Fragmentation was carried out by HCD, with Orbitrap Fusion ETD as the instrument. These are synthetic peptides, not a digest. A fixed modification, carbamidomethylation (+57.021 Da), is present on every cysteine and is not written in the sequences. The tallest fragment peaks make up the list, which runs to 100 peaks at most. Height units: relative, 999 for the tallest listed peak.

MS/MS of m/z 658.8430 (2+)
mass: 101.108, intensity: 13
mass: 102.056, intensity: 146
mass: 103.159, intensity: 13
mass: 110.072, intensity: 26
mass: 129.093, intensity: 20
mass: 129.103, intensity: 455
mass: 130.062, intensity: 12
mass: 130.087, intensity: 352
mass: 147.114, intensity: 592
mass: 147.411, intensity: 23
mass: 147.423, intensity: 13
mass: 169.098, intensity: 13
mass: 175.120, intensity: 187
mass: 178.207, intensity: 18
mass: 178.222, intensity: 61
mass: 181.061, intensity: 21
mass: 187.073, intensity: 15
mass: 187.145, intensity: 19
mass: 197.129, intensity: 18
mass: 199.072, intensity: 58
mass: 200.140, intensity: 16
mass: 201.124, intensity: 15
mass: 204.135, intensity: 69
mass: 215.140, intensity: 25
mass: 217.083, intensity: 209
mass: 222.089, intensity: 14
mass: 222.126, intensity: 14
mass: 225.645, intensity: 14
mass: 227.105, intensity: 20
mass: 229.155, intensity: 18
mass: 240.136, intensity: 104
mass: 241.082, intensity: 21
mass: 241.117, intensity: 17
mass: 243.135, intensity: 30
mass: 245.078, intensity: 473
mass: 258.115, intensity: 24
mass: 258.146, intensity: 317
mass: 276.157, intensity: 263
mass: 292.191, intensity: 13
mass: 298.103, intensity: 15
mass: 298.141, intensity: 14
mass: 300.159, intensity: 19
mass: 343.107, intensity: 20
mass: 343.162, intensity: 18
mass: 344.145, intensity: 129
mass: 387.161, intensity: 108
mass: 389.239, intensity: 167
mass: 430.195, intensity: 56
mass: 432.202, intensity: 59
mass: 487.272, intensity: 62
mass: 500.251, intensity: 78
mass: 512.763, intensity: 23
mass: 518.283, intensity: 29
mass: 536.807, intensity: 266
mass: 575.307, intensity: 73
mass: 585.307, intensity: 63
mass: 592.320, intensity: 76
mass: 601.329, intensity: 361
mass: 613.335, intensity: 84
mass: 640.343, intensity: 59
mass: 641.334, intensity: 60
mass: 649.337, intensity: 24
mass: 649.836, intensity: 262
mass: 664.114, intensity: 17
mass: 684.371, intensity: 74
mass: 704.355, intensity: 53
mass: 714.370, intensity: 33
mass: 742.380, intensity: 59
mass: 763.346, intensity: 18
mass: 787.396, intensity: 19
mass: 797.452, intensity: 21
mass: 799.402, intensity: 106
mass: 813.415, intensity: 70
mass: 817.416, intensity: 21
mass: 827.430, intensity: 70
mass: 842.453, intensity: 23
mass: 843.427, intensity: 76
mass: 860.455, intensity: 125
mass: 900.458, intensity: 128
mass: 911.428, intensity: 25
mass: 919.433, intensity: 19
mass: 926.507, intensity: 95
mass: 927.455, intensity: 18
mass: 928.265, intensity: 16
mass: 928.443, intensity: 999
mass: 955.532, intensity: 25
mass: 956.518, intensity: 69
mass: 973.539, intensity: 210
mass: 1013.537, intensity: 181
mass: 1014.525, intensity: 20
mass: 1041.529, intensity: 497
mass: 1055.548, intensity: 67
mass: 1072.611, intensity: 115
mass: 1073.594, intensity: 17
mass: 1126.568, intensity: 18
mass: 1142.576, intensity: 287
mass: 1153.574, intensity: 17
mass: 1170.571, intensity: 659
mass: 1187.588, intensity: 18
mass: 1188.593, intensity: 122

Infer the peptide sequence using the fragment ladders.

From precursor m/z 658.8430 and charge 2+, the neutral mass comes to 1315.671 Da.

y series, read from the C-terminus, beginning at water plus a proton (19.018):
y1 147.114: +128.096 = K
y2 276.157: +129.043 = E
y3 389.239: +113.082 = L/I
y4 518.283: +129.044 = E
y5 575.307: +57.024 = G
y6 704.355: +129.048 = E
y7 860.455: +156.100 = R
y8 973.539: +113.084 = L/I
y9 1072.611: +99.072 = V
Step from the last y ion to MH+: 244.07 = tentatively D + E, order unknown

Reading the b ions from the N-terminus, with a proton (1.007) as the start:
b2 245.078: +244.071 = tentatively D + E, or M(+15.99) + P, order unknown
b3 344.145: +99.067 = V
b5 613.335: +269.190 = tentatively L/I + R, order unknown
b6 742.380: +129.045 = E
b7 799.402: +57.022 = G
b8 928.443: +129.041 = E
b9 1041.529: +113.086 = L/I
b10 1170.571: +129.042 = E
Remaining mass between the last b ion and MH+ - H2O: 128.10 = K

Together the steps give <244.071>VLREGELEK, with each open stretch written as its mass. Mass does not tell L from I, so L stands for either.

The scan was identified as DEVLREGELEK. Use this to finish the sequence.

Gap 244.071 -> DE (244.070)
Whole peptide: calculated 1315.662 Da, measured 1315.671.

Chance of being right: 0.99
Labelled peaks: 147.114 = y1; 276.157 = y2; 389.239 = y3; 518.283 = y4; 575.307 = y5; 704.355 = y6; 860.455 = y7; 973.539 = y8; 487.272 = y8 2+; 1072.611 = y9; 536.807 = y9 2+; 601.329 = y10 2+; 245.078 = b2; 344.145 = b3; 613.335 = b5; 742.380 = b6; 799.402 = b7; 928.443 = b8; 1041.529 = b9; 1170.571 = b10; 129.103 = y1-H2O; 130.087 = y1-NH3; 258.146 = y2-H2O; 843.427 = y7-NH3; 955.532 = y8-H2O; 956.518 = y8-NH3; 592.320 = y10-H2O 2+; 217.083 = a2; 900.458 = a8; 1013.537 = a9; 1142.576 = a10; 649.836 = precursor-H2O 2+; 187.073 = internal EG; 215.140 = internal EL-CO; 243.135 = internal EL; 300.159 = internal GEL; 101.108 = immonium K; 102.056 = immonium E; 1014.525 = a9 M+1